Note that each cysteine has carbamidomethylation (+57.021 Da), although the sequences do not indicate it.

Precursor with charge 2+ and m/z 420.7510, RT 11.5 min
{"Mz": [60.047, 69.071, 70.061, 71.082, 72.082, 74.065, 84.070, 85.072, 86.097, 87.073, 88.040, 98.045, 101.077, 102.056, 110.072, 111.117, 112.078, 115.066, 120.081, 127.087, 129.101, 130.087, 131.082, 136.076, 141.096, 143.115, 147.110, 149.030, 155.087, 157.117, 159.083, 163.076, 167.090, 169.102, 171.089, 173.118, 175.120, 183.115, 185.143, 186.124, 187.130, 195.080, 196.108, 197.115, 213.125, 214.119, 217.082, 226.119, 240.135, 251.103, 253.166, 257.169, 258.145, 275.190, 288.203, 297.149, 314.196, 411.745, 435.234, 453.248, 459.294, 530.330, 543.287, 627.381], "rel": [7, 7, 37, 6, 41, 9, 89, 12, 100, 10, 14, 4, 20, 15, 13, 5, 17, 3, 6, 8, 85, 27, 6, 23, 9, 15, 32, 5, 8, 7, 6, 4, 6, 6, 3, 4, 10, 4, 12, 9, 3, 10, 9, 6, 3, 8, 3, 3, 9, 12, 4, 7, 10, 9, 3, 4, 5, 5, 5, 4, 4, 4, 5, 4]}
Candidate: K[+27.9949]GPAAIQK (confidence 0.85); or [+27.9949]-KGPAAIQK (confidence 0.05)
Modifications: formylation on K1 | Molecular formula: C37H65N11O11 | Calculated monoisotopic mass: 839.4865 Da | Bond coverage: 5 of 7 | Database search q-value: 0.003 | From protein: Keratin, type I cytoskeletal 9 (KRT9, P35527) | Position in protein: 192-199 | Taxon: Homo sapiens | Observed mass: 839.487 Da | Order not shown by the fragments: K1-G2, I6-Q7
Ions assigned (first sequence): 86.097 imm(L/I) | 129.101 a1 | 130.087 y1-17 | 147.110 y1 | 186.124 a2 | 187.130 a2 iso1 | 196.108 b2-18 | 214.119 b2 | 226.119 int(GPA) | 240.135 int(PAA) | 258.145 y2-17 | 314.196 y6^2+ | 411.745 prec-18^2+ | 435.234 b5-18 | 453.248 b5 | 459.294 y4 | 530.330 y5 | 627.381 y6

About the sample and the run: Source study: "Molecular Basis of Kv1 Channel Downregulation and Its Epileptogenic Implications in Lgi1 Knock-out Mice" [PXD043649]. Sample species: Mus musculus. Recorded for this sample: extract: anti-Kv1.2 immunoprecipitate (CHAPS-solubilised). The protein sample was treated with trypsin for digestion. Mass spectrometer: Q Exactive.